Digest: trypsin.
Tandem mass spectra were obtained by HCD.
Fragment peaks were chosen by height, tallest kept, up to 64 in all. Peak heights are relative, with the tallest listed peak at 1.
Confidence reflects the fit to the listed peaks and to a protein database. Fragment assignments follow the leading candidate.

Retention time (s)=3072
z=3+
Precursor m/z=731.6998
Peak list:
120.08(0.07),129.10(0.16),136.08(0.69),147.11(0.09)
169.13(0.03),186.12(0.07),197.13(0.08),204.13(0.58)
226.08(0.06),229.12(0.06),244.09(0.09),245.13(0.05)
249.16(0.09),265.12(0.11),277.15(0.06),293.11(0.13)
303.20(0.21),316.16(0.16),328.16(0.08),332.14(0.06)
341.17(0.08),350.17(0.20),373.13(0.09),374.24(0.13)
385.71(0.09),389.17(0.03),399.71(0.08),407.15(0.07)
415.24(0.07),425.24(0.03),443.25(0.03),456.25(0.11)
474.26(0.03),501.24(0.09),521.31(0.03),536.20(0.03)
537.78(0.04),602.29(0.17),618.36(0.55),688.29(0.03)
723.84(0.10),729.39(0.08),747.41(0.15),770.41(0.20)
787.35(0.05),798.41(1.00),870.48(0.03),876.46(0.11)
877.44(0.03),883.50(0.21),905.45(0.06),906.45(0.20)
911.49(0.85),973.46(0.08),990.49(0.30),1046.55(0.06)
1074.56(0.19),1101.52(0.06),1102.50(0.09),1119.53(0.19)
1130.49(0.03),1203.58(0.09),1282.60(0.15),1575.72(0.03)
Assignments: y1 +K 147.11, y2 +G 204.13, y3 +V 303.20, y4 +A 374.24, y5 +F 521.31, y6 +P 618.36, y7 +E 747.41, y9 +NE 990.49, y10 +E 1119.53, y11 +Y 1282.60, b5 501.24, b6 +T 602.29, b7++ +P 350.17, b8 +V 798.41, b8++ 399.71, b9 +I 911.49, b9++ 456.25, b10 +Y 1074.56, b10++ 537.78, b13++ +ENE 723.84, b14 +E 1575.72, y1-H2O 129.10, y2-H2O 186.12, y7-H2O 729.39, y9-NH3 973.46, y10-H2O 1101.52, y10-NH3 1102.50, b7-H2O++ 341.17, a8 770.41, a9 883.50, int(PV-CO) 169.13, int(PV) 197.13, int(EN-H2O) 226.08, int(EN) 244.09, int(PF) 245.13, int(IY-CO) 249.16, int(YE-CO) 265.12, int(IY) 277.15, int(YE) 293.11, int(PFA) 316.16, int(ENE) 373.13, int(YEN) 407.15, int(PFAV) 415.24, int(YENE) 536.20, immonium F 120.08, immonium Y 136.08
Peptide: ATRGDTPVIYENEEPFAVGK, probability 99%
Modifications: none; Monoisotopic mass: 2192.0750 Da; Error: +1.2 ppm; Matched intensity: 88%; Bond coverage: 14 of 19; Order not shown by the fragments: A1-D5, N12-E13